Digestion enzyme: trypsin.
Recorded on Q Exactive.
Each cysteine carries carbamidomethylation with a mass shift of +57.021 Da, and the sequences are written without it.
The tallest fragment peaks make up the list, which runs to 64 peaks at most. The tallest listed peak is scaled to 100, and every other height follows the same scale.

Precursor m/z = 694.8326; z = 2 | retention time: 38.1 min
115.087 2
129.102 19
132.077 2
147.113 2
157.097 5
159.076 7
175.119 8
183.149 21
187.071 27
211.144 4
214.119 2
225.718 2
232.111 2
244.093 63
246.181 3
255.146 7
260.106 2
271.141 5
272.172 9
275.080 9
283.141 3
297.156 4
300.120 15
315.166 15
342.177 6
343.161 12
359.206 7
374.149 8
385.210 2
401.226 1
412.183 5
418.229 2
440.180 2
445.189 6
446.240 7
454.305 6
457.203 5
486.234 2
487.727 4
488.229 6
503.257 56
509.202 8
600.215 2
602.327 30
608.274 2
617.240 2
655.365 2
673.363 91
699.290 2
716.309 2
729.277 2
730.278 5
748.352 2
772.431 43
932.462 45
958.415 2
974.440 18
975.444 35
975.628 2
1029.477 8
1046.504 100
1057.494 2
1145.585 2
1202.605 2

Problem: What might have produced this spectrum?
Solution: DAGVNCVAVGSSPR
Posterior probability: 0.99

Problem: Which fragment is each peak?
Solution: 129.102 (GV-CO internal), 157.097 (GV internal), 159.076 (a2), 175.119 (y1), 187.071 (b2), 214.119 (VN internal), 232.111 (CV-CO internal), 244.093 (b3), 255.146 (y2-NH3), 260.106 (CV internal), 271.141 (GVN internal), 272.172 (y2), 275.080 (NC internal), 315.166 (a4), 342.177 (y3-NH3), 343.161 (b4), 359.206 (y3), 374.149 (VNC internal), 440.180 (b5-NH3), 445.189 (NCVA internal), 446.240 (y4), 457.203 (b5), 486.234 (y5-NH3), 503.257 (y5), 602.327 (y6), 617.240 (b6), 673.363 (y7), 716.309 (b7), 772.431 (y8), 932.462 (y9), 1029.477 (y10-NH3), 1046.504 (y10), 1202.605 (y12)
Probable second peptide in the scan: SDPIPETNDGDVK (2+), giving 147.113 (y1), 246.181 (y2), 300.120 (b3), 418.229 (y4), 748.352 (y7), 974.440 (y9)